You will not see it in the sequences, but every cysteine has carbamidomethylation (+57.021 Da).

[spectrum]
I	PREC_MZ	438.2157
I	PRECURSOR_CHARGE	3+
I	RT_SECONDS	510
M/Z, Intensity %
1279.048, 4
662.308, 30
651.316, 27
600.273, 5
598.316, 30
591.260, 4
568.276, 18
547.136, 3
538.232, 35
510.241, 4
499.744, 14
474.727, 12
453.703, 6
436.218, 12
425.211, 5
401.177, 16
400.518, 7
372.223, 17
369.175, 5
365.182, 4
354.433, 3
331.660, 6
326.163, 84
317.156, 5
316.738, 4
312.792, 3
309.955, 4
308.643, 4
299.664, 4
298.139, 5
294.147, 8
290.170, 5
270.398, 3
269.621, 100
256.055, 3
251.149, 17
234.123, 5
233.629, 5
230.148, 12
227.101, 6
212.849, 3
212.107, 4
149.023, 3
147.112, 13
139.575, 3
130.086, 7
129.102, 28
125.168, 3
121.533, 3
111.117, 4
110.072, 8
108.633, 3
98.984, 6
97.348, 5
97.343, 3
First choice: LHREDPEAAM(+15.99)K
Chance of being right: 99%
Modified residues: oxidation on M10 | Chemical formula: C54H89N17O19S | Calculated mass: 1311.6241 Da | Bond coverage: 7 of 10 | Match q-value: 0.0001 | Residues whose order the peaks leave open: R3-D5, P6-E7
Assigned peaks: imm H (110.072), y1-H2O (129.102), y1-NH3 (130.086), y1 (147.112), y2-CH4SO (230.148), b2 (251.149), y2 (294.147), int(PEA) (298.139), b5-H2O^2+ (317.156), b5^2+ (326.163), y6^2+ (331.660), y3 (365.182), int(PEAA) (369.175), y4-CH4SO (372.223), y10^3+ (400.518), int(RED) (401.177), y4 (436.218), b8^2+ (474.727), b9^2+ (510.241), int(HRED) (538.232), y10-CH4SO^2+ (568.276), y10-H2O^2+ (591.260), y6-CH4SO (598.316), y10^2+ (600.273), b5 (651.316), y6 (662.308)

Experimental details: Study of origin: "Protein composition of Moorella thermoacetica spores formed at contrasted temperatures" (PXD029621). This one is from Moorella thermoacetica ATCC 39073. Recorded for this sample: strain: ATCC 39073; material: spores; treatment: sporulation at 55 °C; medium: meat liver agar; extract: total spore protein extract. The proteins were cleaved with trypsin. Precursors were fragmented using HCD; instrument: Exactive Plus.